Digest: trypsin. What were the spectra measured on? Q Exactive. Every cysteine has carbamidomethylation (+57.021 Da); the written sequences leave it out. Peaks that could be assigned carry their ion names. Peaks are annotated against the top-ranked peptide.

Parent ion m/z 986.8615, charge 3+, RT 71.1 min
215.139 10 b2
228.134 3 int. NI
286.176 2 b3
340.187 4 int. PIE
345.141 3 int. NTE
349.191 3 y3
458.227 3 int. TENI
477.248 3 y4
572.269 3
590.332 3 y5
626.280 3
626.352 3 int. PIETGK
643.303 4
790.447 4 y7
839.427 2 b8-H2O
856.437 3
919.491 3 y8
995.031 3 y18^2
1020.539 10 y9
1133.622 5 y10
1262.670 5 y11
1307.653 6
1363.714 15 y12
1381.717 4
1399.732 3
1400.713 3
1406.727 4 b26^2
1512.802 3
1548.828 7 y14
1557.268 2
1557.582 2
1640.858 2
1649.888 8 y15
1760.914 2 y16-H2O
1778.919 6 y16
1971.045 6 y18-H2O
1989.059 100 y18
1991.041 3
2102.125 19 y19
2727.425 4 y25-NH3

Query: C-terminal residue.
Lysine [K].

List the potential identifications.
TIANTENIIPIETGKTELTESLLQMAK (99%)

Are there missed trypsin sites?
1, C-terminal to K15.